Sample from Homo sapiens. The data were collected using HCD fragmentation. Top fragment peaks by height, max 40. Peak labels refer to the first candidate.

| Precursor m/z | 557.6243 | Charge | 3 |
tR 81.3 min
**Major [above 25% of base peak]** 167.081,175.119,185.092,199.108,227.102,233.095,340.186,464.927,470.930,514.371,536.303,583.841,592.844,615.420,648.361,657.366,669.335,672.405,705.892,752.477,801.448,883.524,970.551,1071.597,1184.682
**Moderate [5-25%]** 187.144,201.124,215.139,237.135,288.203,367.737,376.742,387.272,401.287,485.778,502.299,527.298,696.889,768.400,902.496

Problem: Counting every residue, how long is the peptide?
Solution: 14 residues long.

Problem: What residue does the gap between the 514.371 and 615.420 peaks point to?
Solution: The peaks are 101.049 apart, matching threonine (T) with residue mass 101.048.

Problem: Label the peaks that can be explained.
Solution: y1 +R at 175.12, y2 +L at 288.20, y3 +L at 401.29, y4 +L at 514.37, y5 +T at 615.42, y6 +H at 752.48, y6++ at 376.74, y7 +M at 883.52, y8 +S at 970.55, y8++ at 485.78, y9 +T at 1071.60, y9++ at 536.30, y10 +L at 1184.68, y10++ at 592.84, y11++ +E at 657.37, y12++ +P at 705.89, y12+++ at 470.93, y6-H2O++ at 367.74, y9-H2O++ at 527.30, y10-H2O++ at 583.84, y11-H2O++ at 648.36, y12-H2O++ at 696.89, a2 at 233.10, int(LT-CO) at 187.14, int(PE-CO) at 199.11, int(LT) at 215.14, int(PE) at 227.10, int(PEL) at 340.19

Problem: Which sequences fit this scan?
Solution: EMPELTSMHTLLLR
Posterior probability: 99%